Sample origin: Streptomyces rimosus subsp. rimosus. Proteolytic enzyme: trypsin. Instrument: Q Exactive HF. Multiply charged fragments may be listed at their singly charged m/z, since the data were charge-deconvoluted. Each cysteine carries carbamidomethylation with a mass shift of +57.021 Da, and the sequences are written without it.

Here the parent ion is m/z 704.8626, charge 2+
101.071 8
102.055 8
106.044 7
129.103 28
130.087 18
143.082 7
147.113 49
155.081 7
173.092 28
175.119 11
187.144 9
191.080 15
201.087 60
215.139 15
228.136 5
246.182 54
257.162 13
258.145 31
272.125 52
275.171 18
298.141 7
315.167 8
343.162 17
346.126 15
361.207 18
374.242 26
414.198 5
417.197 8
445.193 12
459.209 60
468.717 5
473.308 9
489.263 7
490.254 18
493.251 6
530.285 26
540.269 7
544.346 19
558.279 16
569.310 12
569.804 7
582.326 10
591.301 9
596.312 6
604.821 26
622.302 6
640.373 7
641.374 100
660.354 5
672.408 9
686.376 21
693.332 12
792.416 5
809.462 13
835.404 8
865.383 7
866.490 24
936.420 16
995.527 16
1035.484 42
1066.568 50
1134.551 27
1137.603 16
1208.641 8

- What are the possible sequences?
  AEAAAEGHQAVVQK
Match confidence: 99%
Not ruled out: none

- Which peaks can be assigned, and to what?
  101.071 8 Q immonium
102.055 8 E immonium
106.044 7 ?
129.103 28 y1-H2O
130.087 18 y1-NH3
143.082 7 int(AA)
147.113 49 y1
155.081 7 ?
173.092 28 a2
175.119 11 ?
187.144 9 ?
191.080 15 ?
201.087 60 b2
215.139 15 ?
228.136 5 int(VQ)
246.182 54 ?
257.162 13 y2-H2O
258.145 31 y2-NH3
272.125 52 b3
275.171 18 y2
298.141 7 ?
315.167 8 a4
343.162 17 b4
346.126 15 ?
361.207 18 ?
374.242 26 y3
414.198 5 b5
417.197 8 ?
445.193 12 ?
459.209 60 ?
468.717 5 b10^2
473.308 9 y4
489.263 7 y9-H2O^2
490.254 18 ?
493.251 6 ?
530.285 26 ?
540.269 7 ?
544.346 19 y5
558.279 16 ?
569.310 12 y11^2
569.804 7 ?
582.326 10 ?
591.301 9 ?
596.312 6 y12-NH3^2
604.821 26 y12^2
622.302 6 ?
640.373 7 ?
641.374 100 ?
660.354 5 ?
672.408 9 y6
686.376 21 ?
693.332 12 ?
792.416 5 ?
809.462 13 y7
835.404 8 ?
865.383 7 b9
866.490 24 y8
936.420 16 b10
995.527 16 y9
1035.484 42 b11
1066.568 50 y10
1134.551 27 b12
1137.603 16 y11
1208.641 8 y12

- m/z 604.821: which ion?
  The peak at m/z 604.821 is y12^2: the last 12 residues (AAAEGHQAVVQK), charge 2+.

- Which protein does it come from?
  Protein-export membrane protein SecF (secF, A0ABY3ZA71), residues 75 to 88.

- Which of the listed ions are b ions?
  b2, b3, b4, b5, b9, b10, b11 and b12.